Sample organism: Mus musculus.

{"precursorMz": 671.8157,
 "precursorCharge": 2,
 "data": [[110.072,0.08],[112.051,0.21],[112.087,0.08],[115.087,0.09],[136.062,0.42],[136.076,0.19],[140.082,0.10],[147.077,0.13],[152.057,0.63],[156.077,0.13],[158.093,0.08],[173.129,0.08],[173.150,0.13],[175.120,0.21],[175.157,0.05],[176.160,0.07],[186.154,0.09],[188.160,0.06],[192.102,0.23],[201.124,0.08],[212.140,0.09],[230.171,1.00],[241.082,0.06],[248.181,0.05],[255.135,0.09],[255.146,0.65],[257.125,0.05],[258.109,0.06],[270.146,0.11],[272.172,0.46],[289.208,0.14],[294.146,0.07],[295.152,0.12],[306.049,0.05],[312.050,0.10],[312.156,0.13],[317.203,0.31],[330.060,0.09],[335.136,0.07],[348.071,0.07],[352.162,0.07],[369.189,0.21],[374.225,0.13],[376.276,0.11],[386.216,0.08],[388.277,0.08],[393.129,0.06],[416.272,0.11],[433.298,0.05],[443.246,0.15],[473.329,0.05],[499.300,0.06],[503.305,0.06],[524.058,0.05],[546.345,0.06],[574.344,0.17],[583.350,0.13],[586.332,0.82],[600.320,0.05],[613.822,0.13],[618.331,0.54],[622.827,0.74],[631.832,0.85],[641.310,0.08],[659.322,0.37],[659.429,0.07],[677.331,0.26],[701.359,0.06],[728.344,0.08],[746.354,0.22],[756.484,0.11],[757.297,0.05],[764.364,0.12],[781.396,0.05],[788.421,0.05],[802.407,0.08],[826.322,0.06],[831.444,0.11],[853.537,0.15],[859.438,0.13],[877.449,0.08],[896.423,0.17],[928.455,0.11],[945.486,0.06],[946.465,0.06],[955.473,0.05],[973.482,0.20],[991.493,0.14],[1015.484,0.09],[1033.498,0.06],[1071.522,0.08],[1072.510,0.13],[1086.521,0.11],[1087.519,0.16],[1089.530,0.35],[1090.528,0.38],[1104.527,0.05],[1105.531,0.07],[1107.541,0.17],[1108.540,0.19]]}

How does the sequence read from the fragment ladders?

The precursor sits at m/z 671.8157 with charge 2+, so the neutral mass is 1341.617 Da.

Series: y; read from: C-terminus; start: water plus a proton (19.018):
y1 175.120: +156.102 = R
y2 272.172: +97.052 = P
y3 386.216: +114.044 = N
y4 499.300: +113.084 = L/I
y5 586.332: +87.032 = S
y6 701.359: +115.027 = D
y7 802.407: +101.048 = T
Going from the last y ion to the whole peptide (MH+): 540.22 = residues not identified by this step

b series read N-terminus first; origin at a proton (1.007):
b1 317.203: +316.196 = S with the terminal +229.16
b2 374.225: +57.022 = G
b(n) 757.297: +383.072 = residues not identified by this step

Given the precursor mass, the b ion at 374.225 and the y ion at 802.407 break bonds that are 167.00 apart: S(+79.97)

The spectrum is assigned to (+229.16)-SGS(+79.97)TDSLNPR, calculated mass 1341.613 Da. The mass differences alone cannot distinguish L from I.

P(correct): 0.95
Explained peaks:
y1	175.120
y2	272.172
y3	386.216
y4	499.300
y5	586.332
y6	701.359
y7	802.407
b1	317.203
b2	374.225
b5	757.297
y1-NH3	158.093
y2-NH3	255.146
y3-NH3	369.189
y9-H3PO4	928.455
b3-H3PO4	443.246
b5-H3PO4	659.322
b6-H3PO4	746.354
b6-H2O	826.322
b7-H3PO4	859.438
b8-H3PO4	973.482
a1	289.208
parent-H3PO4++	622.827
imm. R-NH3	112.087
tag ion	230.171